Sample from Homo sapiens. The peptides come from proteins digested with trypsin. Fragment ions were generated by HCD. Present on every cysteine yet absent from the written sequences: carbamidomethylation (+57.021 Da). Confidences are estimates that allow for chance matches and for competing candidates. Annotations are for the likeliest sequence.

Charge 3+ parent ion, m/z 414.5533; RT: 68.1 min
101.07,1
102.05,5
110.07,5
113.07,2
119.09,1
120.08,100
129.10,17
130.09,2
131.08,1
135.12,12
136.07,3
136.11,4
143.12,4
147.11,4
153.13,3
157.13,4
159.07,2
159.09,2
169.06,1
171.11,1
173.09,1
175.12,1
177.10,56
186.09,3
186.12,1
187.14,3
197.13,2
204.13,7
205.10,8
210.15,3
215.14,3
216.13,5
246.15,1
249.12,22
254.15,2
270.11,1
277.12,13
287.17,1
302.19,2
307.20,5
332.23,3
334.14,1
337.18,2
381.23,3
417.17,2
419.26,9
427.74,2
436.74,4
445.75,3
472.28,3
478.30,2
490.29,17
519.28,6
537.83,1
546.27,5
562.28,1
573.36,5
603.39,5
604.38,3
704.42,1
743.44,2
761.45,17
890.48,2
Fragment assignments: [(147.11, "y1 +K"), (204.13, "y2 +G"), (332.23, "y3 +K"), (419.26, "y4 +S"), (490.29, "y5 +A"), (302.19, "y6++ +I"), (704.42, "y7 +T"), (761.45, "y8 +G"), (381.23, "y8++"), (890.48, "y9 +E"), (445.75, "y9++"), (519.28, "y10++ +F"), (205.10, "b2 +GF"), (129.10, "y1-H2O"), (130.09, "y1-NH3"), (186.12, "y2-H2O"), (472.28, "y5-H2O"), (743.44, "y8-H2O"), (436.74, "y9-H2O++"), (177.10, "a2"), (131.08, "internal GT-CO"), (159.07, "internal GT"), (187.14, "internal TI-CO"), (197.13, "internal TI-H2O"), (215.14, "internal TI"), (216.13, "internal SK"), (249.12, "internal FE-CO"), (277.12, "internal FE"), (287.17, "internal ASK"), (334.14, "internal FEG"), (102.05, "immonium E"), (120.08, "immonium F")]
Assignment: GFFEGTIASKGK
Probability correct: 0.99
Other candidates: none close
Mods: none
Chemical formula: C57H88N14O17
Precursor mass error: -5.7 ppm
Matched intensity: 78%
Bonds covered: 10 of 11
Protein's organism: Homo sapiens
Measured neutral mass: 1240.638 Da
Order taken from the database: G1-F2